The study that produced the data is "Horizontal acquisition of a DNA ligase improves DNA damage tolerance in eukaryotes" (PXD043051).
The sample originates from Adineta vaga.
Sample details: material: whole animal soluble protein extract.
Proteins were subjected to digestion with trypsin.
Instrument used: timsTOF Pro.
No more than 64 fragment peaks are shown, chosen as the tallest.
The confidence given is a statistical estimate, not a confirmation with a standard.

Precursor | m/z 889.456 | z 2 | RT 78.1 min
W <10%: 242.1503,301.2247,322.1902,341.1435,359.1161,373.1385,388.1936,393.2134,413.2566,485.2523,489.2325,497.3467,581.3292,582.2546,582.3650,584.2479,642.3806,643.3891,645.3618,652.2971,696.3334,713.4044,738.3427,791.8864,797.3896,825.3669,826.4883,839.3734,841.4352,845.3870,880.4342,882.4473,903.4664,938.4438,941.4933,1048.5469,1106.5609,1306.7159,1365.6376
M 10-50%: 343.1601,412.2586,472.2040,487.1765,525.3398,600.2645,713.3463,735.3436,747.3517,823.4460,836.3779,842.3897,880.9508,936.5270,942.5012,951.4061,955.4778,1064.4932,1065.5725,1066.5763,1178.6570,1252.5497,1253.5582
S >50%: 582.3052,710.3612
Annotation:
| m/z | ion |
|---|---|
| 582.31 | y4 |
| 710.36 | y5 |
| 1066.58 | y8 13C |
| 600.26 | b5 |
| 823.45 | y6 |
| 1065.57 | y8 |
| 936.53 | y7 |
| 842.39 | b7 |
| 713.35 | b6 |
| 487.18 | int NDEQ |
| 1178.66 | y9 |
| 955.48 | b8 |
| 472.20 | b4 |
| 343.16 | b3 |
| 880.95 | parent-NH3^2 |
| 1306.72 | y10 |
| 938.44 | b8-NH3 |
| 825.37 | b7-NH3 |
| 373.14 | int DEQ |
| 582.25 | b5-H2O |
| 485.25 | y3 |
| 1048.55 | y8-NH3 |
| 322.19 | y2 |
| 242.15 | int QI |
Best match: INDEQIELLQPYFR
Estimated confidence: near certain, 99%
Alternatives: none
Chemical formula: C81H124N20O25
Share of listed intensity explained: 61%
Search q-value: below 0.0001